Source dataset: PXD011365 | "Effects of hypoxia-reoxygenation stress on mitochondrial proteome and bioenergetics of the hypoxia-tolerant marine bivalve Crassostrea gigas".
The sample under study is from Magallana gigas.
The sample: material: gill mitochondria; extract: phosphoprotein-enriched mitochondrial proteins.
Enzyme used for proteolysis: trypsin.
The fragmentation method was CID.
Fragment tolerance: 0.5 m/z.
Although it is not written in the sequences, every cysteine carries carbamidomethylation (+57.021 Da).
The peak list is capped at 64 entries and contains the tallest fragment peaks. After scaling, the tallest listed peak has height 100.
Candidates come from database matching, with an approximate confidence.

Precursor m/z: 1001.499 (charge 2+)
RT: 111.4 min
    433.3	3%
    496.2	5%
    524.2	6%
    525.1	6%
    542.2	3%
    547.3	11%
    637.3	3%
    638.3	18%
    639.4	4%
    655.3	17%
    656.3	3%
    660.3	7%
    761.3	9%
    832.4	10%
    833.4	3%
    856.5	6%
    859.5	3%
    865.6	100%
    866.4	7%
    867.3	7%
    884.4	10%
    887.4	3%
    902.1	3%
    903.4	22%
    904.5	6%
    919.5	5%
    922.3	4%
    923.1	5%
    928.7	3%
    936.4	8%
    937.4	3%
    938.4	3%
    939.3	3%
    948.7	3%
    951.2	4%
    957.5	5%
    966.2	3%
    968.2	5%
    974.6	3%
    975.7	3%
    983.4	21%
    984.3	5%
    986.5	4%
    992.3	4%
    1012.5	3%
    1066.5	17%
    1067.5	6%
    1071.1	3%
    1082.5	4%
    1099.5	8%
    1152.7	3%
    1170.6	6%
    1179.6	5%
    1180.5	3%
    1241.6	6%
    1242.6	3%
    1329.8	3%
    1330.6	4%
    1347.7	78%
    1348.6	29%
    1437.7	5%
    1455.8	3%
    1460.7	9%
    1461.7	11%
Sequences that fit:
  TGNPGDLPALYAATINDNGK (confidence 99%)
Mods: none
Calculated mass: 2000.9803 Da
Bonds covered: 11 of 19
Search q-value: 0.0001
Measured neutral mass: 2000.983 Da
Order taken from the database: T1-N3, P4-D6, P8-A9, D17-K20
Peak assignments:
y17²⁺: 865.6
y13: 1347.7
y13 13C: 1348.6
y9: 903.4
b7-NH3: 638.3
b7: 655.3
y10: 1066.5
y5: 547.3
y8: 832.4
y7: 761.3
y14: 1460.7
b11: 1099.5
b10: 936.4
y6: 660.3
y10 13C: 1067.5
y9 13C: 904.5
b12: 1170.6
b6-NH3: 525.1
b13: 1241.6
b6-H2O: 524.2
b10-NH3: 919.5
b15-H2O: 1437.7
y11: 1179.6
y13-NH3: 1330.6
b11-NH3: 1082.5
b7-NH3 13C: 639.4
b15: 1455.8
b7 13C: 656.3
y4: 433.3
b13 13C: 1242.6
b7-H2O: 637.3
y8 13C: 833.4
b10 13C: 937.4
b6: 542.2
y11 13C: 1180.5